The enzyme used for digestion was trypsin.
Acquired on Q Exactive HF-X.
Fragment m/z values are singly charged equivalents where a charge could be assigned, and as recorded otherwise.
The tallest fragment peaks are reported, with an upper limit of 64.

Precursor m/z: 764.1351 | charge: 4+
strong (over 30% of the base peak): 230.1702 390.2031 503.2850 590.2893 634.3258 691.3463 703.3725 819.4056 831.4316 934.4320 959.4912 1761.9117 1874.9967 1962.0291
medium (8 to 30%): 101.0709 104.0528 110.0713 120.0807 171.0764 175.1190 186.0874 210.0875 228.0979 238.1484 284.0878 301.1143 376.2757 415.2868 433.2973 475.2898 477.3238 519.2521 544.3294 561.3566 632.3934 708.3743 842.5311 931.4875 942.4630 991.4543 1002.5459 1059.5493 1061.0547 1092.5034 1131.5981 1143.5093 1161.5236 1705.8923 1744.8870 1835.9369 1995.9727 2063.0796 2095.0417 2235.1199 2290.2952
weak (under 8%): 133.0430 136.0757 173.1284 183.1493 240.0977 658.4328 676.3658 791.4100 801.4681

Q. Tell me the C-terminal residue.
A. R, arginine.

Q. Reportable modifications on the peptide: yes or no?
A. Yes, as follows: a TMT 6/10/11-plex tag on the N-terminus, carbamidomethylation on C1, a TMT 6/10/11-plex tag on K12 and carbamidomethylation on C14.

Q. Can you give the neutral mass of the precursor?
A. It comes to 3052.511 Da, via (m/z − 1.00728) × 4.

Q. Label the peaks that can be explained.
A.
m/z 1761.9117: y13
m/z 634.3258: b3
m/z 503.2850: b2
m/z 590.2893: y5
m/z 230.1702: cleaved tag
m/z 1962.0291: y15
m/z 703.3725: y6
m/z 691.3463: b4
m/z 934.4320: b6
m/z 831.4316: y7
m/z 1874.9967: y14
m/z 959.4912: y8
m/z 819.4056: b5
m/z 390.2031: b1
m/z 519.2521: y4
m/z 1161.5236: b9-H2O
m/z 175.1190: y1
m/z 991.4543: b7
m/z 1995.9727: b14
m/z 101.0709: Q immonium
m/z 301.1143: int. GQD
m/z 1744.8870: y13-NH3
m/z 475.2898: a2
m/z 104.0528: M immonium
m/z 186.0874: int. GQ
m/z 544.3294: int. GK[TMT6plex]E
m/z 1092.5034: b8
m/z 942.4630: y8-NH3
m/z 1835.9369: b13
m/z 415.2868: int. GK[TMT6plex]
m/z 2235.1199: y18
m/z 2095.0417: b15
m/z 2063.0796: y16
m/z 133.0430: C(cam) immonium
m/z 791.4100: a5

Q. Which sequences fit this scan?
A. [TMT6plex]-C[Carbamidomethyl]IMGQDGTSLGK[TMT6plex]EC[Carbamidomethyl]VQQLAENTR - high

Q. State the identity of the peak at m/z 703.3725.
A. m/z 703.3725 is assigned as y6, that is, the last 6 residues (LAENTR), charge 1+.